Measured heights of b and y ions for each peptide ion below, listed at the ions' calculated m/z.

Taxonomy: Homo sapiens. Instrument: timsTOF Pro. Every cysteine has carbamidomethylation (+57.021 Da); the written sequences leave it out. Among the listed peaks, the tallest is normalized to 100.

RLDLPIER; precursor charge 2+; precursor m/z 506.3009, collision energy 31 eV
270.192;17 "b2",
304.162;8 "y2",
385.219;33 "b3",
417.246;9 "y3",
498.303;100 "b4",
514.298;40 "y4",
595.356;14 "b5",
627.382;58 "y5",
708.440;16 "b6",
742.409;19 "y6",
837.483;12 "b7",
855.493;4 "y7"

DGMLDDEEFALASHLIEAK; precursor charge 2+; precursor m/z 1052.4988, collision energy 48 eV
218.150;21 "y2",
304.096;67 "b3",
347.193;49 "y3",
417.180;38 "b4",
460.277;67 "y4",
532.207;61 "b5",
573.361;39 "y5",
647.234;62 "b6",
710.420;42 "y6",
776.277;42 "b7",
797.452;100 "y7",
868.489;87 "y8",
905.319;13 "b8",
981.573;76 "y9",
1052.388;43 "b9",
1052.610;56 "y10",
1123.425;25 "b10",
1199.678;26 "y11",
1236.509;44 "b11",
1307.546;38 "b12",
1328.721;47 "y12",
1457.763;9 "y13",
1572.790;23 "y14"

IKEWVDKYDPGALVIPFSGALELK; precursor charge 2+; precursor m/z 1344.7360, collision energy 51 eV
557.308;23 "b4",
656.377;21 "b5",
771.404;88 "b6",
864.483;67 "y8",
899.499;71 "b7",
961.535;71 "y9",
1074.619;52 "y10",
1177.589;100 "b9",
1286.772;21 "y12",
1331.663;50 "b11",
1357.809;71 "y13",
1515.784;21 "b13"

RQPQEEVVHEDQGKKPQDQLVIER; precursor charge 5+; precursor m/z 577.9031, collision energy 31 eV
285.167;35 "b2",
304.162;35 "y2",
382.220;25 "b3",
384.685;28 "b6++",
417.246;100 "y3",
500.775;28 "y8++",
510.278;43 "b4",
516.314;52 "y4",
549.301;46 "y9++",
613.349;33 "y10++",
616.805;34 "b10++",
629.398;58 "y5",
639.321;36 "b5",
674.318;24 "b11++",
766.858;24 "b13++",
768.363;29 "b6",
867.432;5 "b7",
894.953;27 "b15++",
943.479;12 "b16++",
960.500;26 "y16++",
966.500;21 "b8",
1010.035;21 "y17++",
1097.595;13 "y9"

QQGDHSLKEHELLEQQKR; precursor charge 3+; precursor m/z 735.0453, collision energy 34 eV
257.124;25 "b2",
280.169;55 "y4++",
303.214;47 "y2",
314.146;24 "b3",
429.173;51 "b4",
431.272;49 "y3",
559.331;49 "y4",
590.825;70 "y9++",
645.297;52 "b11++",
655.347;63 "y10++",
688.374;66 "y5",
701.839;53 "b12++",
719.394;66 "y11++",
758.381;25 "b13++",
766.348;52 "b7",
801.458;49 "y6",
819.452;77 "y13++",
887.982;35 "y14++",
914.542;100 "y7",
945.495;45 "y15++",
974.006;75 "y16++",
1015.008;54 "b17++",
1023.485;35 "b9",
1043.584;25 "y8",
1309.686;57 "y10"

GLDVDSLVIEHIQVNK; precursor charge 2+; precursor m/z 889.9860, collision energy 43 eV
261.156;68 "y2",
286.140;69 "b3",
360.224;54 "y3",
385.208;38 "b4",
488.283;60 "y4",
500.235;33 "b5",
587.267;52 "b6",
601.367;44 "y5",
700.351;61 "b7",
738.426;54 "y6",
799.420;36 "b8",
867.468;83 "y7",
912.504;12 "b9",
980.552;100 "y8",
1041.546;6 "b10",
1079.621;42 "y9",
1178.605;15 "b11",
1192.705;19 "y10",
1279.737;18 "y11",
1291.689;12 "b12",
1394.764;16 "y12",
1419.748;8 "b13",
1493.832;1 "y13",
1518.816;4 "b14",
1608.859;1 "y14"

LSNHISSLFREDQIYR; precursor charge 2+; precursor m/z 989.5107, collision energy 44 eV
338.182;100 "y2",
452.225;91 "b4",
579.325;68 "y4",
652.341;38 "b6",
979.496;10 "y7",
1155.627;24 "b10",
1284.670;10 "b11"

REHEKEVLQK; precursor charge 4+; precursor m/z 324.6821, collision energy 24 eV
275.171;51 "y2",
276.630;61 "b4++",
286.151;75 "b2",
340.677;43 "b5++",
388.255;34 "y3",
405.199;100 "b6++",
423.210;87 "b3",
454.733;36 "b7++",
487.324;42 "y4",
552.253;73 "b4",
680.347;67 "b5",
809.390;8 "b6"

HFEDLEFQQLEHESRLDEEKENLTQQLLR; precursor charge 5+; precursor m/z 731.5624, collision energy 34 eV
401.287;66 "y3",
459.703;57 "b7++",
523.733;39 "b8++",
529.204;58 "b4",
529.346;68 "y4",
621.862;60 "y10++",
642.288;73 "b5",
644.304;60 "b10++",
657.404;40 "y5",
686.383;49 "y11++",
758.452;68 "y6",
771.331;27 "b6",
777.355;59 "b12++",
841.876;100 "b13++",
918.399;11 "b7",
985.579;45 "y8",
986.527;21 "y16++",
1046.458;29 "b8",
1051.048;53 "y17++",
1114.621;10 "y9",
1119.577;99 "y18++",
1174.516;46 "b9",
1240.641;28 "y20++",
1270.588;38 "b20++"

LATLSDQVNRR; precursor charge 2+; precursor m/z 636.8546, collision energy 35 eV
286.176;100 "b3",
331.220;58 "y2",
445.263;70 "y3",
544.331;41 "y4",
601.319;73 "b6",
672.390;26 "y5",
729.378;53 "b7",
787.417;23 "y6",
874.449;93 "y7",
1088.581;26 "y9",
1098.590;29 "b10",
1159.618;26 "y10"